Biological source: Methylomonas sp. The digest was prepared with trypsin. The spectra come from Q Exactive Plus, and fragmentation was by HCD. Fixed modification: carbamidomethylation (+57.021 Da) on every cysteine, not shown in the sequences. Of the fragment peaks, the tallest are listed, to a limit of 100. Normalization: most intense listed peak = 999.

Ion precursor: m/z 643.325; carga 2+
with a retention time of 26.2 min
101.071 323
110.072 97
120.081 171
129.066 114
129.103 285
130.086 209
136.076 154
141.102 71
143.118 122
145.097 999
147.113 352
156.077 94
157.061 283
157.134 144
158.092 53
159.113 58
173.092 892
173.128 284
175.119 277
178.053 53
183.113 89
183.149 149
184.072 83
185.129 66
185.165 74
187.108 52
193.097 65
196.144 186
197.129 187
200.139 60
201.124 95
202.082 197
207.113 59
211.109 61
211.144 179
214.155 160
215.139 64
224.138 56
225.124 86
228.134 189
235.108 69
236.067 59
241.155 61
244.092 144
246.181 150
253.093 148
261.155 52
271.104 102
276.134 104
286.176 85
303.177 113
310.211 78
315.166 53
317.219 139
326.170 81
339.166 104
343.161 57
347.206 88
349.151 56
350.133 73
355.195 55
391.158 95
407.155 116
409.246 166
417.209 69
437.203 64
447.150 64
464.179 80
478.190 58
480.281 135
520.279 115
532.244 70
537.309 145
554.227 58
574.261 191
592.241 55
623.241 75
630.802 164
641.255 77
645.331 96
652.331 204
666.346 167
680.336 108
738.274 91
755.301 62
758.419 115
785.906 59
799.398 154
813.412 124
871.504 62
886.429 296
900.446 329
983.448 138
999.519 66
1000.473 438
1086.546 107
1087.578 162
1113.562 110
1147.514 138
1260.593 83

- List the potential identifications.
  1) TAINSFDQYVK	99%

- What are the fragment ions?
  - y1+, 147.113
- y2+, 246.181
- y3+, 409.246
- y4+, 537.309
- y5+, 652.331
- y6+, 799.398
- y7+, 886.429
- y8+, 1000.473
- y9+, 1113.562
- b2+, 173.092
- b3+, 286.176
- y1-H2O+, 129.103
- y1-NH3+, 130.086
- y4-NH3+, 520.279
- y8-NH3+, 983.448
- a2+, 145.097
- internal-INS, 315.166
- internal-NSF, 349.151
- internal-SFD, 350.133
- internal-FDQ, 391.158
- internal-DQY, 407.155
- internal-NSFD, 464.179
- internal-FDQY, 554.227
- Imm-Q, 101.071
- Imm-F, 120.081
- Imm-Y, 136.076

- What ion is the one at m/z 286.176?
  That's b3+ at m/z 286.176, in other words the first 3 residues (TAI), charge 1+.

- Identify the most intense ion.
  You are looking at a2+ at m/z 145.097, which corresponds to the first 2 residues (TA), charge 1+, minus CO.

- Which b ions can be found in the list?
  b2 and b3.

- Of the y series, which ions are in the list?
  y1, y2, y3, y4, y5, y6, y7, y8 and y9.